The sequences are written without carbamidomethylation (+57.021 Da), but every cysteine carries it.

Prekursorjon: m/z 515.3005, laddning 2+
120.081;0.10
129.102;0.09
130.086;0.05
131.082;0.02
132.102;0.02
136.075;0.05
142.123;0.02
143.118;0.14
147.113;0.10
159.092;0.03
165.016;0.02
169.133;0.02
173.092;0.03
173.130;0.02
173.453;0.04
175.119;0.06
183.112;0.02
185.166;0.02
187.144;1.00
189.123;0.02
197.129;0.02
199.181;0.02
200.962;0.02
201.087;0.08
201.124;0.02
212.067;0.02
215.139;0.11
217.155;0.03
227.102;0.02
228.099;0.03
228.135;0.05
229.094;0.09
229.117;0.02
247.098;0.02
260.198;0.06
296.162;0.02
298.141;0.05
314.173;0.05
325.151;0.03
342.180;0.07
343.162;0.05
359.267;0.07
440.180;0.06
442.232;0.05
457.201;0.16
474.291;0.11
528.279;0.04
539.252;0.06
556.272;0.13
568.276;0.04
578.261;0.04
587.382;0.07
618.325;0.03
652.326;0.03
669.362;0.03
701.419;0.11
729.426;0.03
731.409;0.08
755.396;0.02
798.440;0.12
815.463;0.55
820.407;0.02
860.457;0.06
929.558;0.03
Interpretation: TLNNIDVIK, almost certain
Modified residues: none; Theoretical neutral mass: 1028.5866 Da; From protein: Cytosolic phospholipase A2 (PLA2G4A, P47712); Peptide ends: one end was not made by the enzyme; Stretches of unproven order: T1-L2
Ion assignments:
120.081;0.10 unknown
129.102;0.09 y1-H2O
130.086;0.05 y1-NH3
131.082;0.02 unknown
132.102;0.02 unknown
136.075;0.05 unknown
142.123;0.02 unknown
143.118;0.14 unknown
147.113;0.10 y1
159.092;0.03 unknown
165.016;0.02 unknown
169.133;0.02 unknown
173.092;0.03 unknown
173.130;0.02 unknown
173.453;0.04 unknown
175.119;0.06 unknown
183.112;0.02 unknown
185.166;0.02 unknown
187.144;1.00 a2
189.123;0.02 unknown
197.129;0.02 b2-H2O
199.181;0.02 unknown
200.962;0.02 unknown
201.087;0.08 unknown
201.124;0.02 int ID-CO
212.067;0.02 unknown
215.139;0.11 b2
217.155;0.03 unknown
227.102;0.02 unknown
228.099;0.03 unknown
228.135;0.05 int LN
229.094;0.09 int NN
229.117;0.02 int ID
247.098;0.02 unknown
260.198;0.06 y2
296.162;0.02 unknown
298.141;0.05 unknown
314.173;0.05 unknown
325.151;0.03 unknown
342.180;0.07 int LNN
343.162;0.05 int NID
359.267;0.07 y3
440.180;0.06 unknown
442.232;0.05 int NIDV
457.201;0.16 int NNID
474.291;0.11 y4
528.279;0.04 unknown
539.252;0.06 unknown
556.272;0.13 unknown
568.276;0.04 unknown
578.261;0.04 unknown
587.382;0.07 y5
618.325;0.03 unknown
652.326;0.03 unknown
669.362;0.03 unknown
701.419;0.11 y6
729.426;0.03 unknown
731.409;0.08 unknown
755.396;0.02 unknown
798.440;0.12 y7-NH3
815.463;0.55 y7
820.407;0.02 unknown
860.457;0.06 unknown
929.558;0.03 unknown

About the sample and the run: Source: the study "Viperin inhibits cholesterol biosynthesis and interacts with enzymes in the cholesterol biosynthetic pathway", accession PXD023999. The sample under study is from Homo sapiens. Experimental condition: strain: HEK293T; material: cells; genotype: 3x-FLAG-viperin overexpression; treatment: anti-FLAG pull-down; extract: anti-FLAG immunoprecipitation. Proteolytic enzyme: trypsin. Tandem mass spectra were obtained on Orbitrap Fusion by means of HCD fragmentation.